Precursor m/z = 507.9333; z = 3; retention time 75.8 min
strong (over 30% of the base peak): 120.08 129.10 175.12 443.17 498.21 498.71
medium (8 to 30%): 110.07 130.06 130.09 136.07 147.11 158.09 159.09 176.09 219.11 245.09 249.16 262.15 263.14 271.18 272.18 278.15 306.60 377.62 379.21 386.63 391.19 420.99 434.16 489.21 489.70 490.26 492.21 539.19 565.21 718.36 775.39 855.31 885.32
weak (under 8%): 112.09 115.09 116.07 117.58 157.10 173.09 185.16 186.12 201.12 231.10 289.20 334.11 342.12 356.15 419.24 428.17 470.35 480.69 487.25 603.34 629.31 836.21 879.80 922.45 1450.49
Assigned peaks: 175.12 y1; 262.15 y2; 391.19 y3; 490.26 y4; 603.34 y5; 718.36 y6; 775.39 y7; 922.45 y8; 487.25 b6; 158.09 y1-NH3; 112.09 Imm-R-NH3; 120.08 Imm-F
Candidate: IGSGTALFGDIVESR
Posterior probability: 0.99
Theoretical neutral mass: 1520.7835 Da; Bond coverage: 9 of 14; Protein: Uncharacterized protein (NITMOv2_4308, A0A0K2GII8); Residues: 156-170; Protein's organism: Nitrospira moscoviensis; Precursor neutral mass: 1520.778 Da; Residues whose order the peaks leave open: I1-A6

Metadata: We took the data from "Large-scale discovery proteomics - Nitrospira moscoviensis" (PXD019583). organism=Nitrospira moscoviensis. Recorded for this sample: run type: fraction series; strain: M-1; genome: NZ_CP011801.1; material: cells; medium: NOB mineral salts medium with nitrite; setting: membrane bioreactor, steady state; extract: soluble protein fraction, high pH reversed-phase fractionated; fraction: high pH fraction 6. Proteolysis was carried out with trypsin. Instrument = Q Exactive.